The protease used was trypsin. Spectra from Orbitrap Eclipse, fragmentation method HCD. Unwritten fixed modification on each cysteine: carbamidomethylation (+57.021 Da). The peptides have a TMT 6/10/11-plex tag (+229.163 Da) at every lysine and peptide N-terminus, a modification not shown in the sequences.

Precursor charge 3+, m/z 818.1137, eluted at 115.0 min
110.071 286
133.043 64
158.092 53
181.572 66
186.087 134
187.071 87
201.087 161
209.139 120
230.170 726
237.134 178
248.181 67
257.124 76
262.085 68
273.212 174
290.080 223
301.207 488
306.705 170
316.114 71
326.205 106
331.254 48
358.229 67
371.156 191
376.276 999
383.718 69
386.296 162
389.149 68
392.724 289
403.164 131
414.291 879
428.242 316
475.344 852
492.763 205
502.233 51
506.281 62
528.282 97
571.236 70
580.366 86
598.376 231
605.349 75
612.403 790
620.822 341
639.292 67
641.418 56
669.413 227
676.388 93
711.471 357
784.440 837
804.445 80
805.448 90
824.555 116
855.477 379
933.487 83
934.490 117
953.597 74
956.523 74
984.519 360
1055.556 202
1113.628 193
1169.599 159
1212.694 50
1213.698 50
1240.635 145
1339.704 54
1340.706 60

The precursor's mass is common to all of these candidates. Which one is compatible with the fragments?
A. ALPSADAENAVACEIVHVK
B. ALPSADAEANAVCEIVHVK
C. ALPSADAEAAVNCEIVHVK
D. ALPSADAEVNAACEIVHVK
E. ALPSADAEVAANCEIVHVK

Final answer: B, ALPSADAEANAVCEIVHVK.

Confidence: 99%
Interpreted peaks: 376.276 = y1, 414.291 = b2, 475.344 = y2, 784.440 = b6, 612.403 = y3, 230.170 = intact tag, 301.207 = b1, 855.477 = b7, 984.519 = b8, 711.471 = y4, 110.071 = Imm-H, 598.376 = b4, 669.413 = b5, 290.080 = internal CE, 1055.556 = b9, 1113.628 = y7, 371.156 = internal PSAD, 237.134 = internal VH, 273.212 = a1, 306.705 = y3^2, 386.296 = a2, 201.087 = internal AE, 1169.599 = b10, 1240.635 = b11, 186.087 = internal AN, 403.164 = internal CEI, 209.139 = internal VH-28, 824.555 = y5, 187.071 = internal AD, 580.366 = b4-18, 257.124 = internal ANA, 953.597 = y6, 956.523 = a8, 316.114 = internal DAE, 571.236 = internal PSADAE, 389.149 = internal VCE, 262.085 = internal CE-28, 133.043 = Imm-C(cam), 1340.706 = b12 iso1, 641.418 = a5, 1339.704 = b12, 158.092 = internal AN-28, 502.233 = internal VCEI, 1213.698 = y8 iso1, 1212.694 = y8